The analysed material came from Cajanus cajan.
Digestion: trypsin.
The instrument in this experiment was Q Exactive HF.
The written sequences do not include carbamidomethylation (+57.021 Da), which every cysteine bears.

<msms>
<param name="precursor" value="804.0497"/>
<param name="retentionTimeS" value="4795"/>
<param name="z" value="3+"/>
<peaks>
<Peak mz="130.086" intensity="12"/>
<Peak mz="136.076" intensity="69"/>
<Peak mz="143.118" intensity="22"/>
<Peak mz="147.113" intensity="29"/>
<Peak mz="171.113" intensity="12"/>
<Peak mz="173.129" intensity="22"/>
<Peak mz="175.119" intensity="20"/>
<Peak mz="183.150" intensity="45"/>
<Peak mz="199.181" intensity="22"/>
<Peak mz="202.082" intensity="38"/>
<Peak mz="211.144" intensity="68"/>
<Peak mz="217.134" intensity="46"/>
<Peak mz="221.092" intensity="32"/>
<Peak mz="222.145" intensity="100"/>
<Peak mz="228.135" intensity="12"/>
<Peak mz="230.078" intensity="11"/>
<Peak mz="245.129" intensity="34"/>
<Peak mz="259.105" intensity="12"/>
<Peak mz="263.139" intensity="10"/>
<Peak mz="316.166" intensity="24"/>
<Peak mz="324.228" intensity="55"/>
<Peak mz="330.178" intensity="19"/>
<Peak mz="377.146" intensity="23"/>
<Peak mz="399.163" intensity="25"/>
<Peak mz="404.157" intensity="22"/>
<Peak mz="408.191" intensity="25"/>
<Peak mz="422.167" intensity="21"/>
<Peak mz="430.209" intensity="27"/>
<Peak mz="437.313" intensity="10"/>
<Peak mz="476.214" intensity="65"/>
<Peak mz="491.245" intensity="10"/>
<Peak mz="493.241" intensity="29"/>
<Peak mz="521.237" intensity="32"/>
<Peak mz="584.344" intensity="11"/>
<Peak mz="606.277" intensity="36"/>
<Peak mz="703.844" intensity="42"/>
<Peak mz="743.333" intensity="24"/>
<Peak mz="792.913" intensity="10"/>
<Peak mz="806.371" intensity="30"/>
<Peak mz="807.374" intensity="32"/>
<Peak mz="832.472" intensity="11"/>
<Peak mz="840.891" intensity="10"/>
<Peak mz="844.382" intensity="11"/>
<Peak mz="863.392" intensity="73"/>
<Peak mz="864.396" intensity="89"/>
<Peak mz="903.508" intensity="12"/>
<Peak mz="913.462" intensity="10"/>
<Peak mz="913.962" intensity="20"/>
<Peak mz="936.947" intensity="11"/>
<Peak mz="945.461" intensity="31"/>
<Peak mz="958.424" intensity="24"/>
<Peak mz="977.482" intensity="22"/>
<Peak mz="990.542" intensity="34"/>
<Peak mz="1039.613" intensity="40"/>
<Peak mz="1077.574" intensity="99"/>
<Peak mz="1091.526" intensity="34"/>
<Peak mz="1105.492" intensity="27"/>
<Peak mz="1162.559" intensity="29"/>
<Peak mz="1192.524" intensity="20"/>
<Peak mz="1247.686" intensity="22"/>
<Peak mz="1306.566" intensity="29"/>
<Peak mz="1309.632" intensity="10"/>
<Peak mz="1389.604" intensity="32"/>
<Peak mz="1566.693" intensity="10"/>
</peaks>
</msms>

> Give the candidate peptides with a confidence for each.
YGSNVPLLLM[+15.9949]NSFNTHDDTQK
Est. probability: 0.99

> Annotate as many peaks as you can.
147.113 y1; 491.245 y4; 606.277 y5; 743.333 y6; 844.382 y7; 958.424 y8; 1105.492 y9; 1192.524 y10; 1306.566 y11; 1566.693 y13; 945.461 y16^2; 221.092 b2; 422.167 b4; 521.237 b5; 130.086 y1-NH3; 1389.604 y12-CH4SO; 913.462 y16-CH4SO^2; 936.947 y16-NH3^2; 404.157 b4-H2O; 493.241 a5; 259.105 internal-GSN; 324.228 internal-PLL; 437.313 internal-PLLL; 584.344 internal-PLLLM[+15.9949]; 136.076 imm(Y); 913.962 y16-CH4SO^2 isotope

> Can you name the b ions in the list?
b2, b4 and b5.

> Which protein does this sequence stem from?
UTP--glucose-1-phosphate uridylyltransferase (KK1_029960, A0A151S0L7), residues 125 to 145.

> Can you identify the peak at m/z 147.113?
You are looking at y1 at m/z 147.113, which corresponds to the last residue (K), charge 1+.

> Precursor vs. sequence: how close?
theoretical_mz=804.0496; error=+0.1 ppm.